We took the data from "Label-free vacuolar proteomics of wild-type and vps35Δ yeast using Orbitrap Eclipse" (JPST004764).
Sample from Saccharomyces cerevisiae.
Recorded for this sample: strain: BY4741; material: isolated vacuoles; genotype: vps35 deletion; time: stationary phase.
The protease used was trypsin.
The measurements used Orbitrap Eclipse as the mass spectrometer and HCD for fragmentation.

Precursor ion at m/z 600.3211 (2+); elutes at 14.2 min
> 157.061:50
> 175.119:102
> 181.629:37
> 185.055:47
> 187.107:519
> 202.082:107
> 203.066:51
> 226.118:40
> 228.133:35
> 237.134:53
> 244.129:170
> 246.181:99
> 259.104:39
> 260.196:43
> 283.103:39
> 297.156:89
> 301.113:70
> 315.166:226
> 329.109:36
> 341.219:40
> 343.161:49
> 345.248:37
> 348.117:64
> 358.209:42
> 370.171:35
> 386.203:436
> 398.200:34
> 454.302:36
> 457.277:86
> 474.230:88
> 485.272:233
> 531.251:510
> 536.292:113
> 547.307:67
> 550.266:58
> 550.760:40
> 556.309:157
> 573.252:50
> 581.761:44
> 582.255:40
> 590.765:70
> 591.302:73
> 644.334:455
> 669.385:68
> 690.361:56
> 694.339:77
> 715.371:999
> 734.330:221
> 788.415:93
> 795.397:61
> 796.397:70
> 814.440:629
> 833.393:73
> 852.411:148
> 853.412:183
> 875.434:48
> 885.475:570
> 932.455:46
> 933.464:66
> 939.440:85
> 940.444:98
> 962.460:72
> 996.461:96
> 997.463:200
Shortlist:
  AGK[Carboxymethyl]AVALGSPDR [likely]
Peak annotations: y1+ at 175.119, y4+ at 474.230, y5+ at 531.251, y6+ at 644.334, y7+ at 715.371, y8+ at 814.440, y9+ at 885.475, y10++ at 536.292, b3+ at 315.166, b4+ at 386.203, b5+ at 485.272, b6+ at 556.309, b7+ at 669.385, y3-NH3+ at 370.171, b3-H2O+ at 297.156, a4+ at 358.209, a5+ at 457.277, internal-GK[Carboxymethyl] at 244.129, internal-VALG at 341.219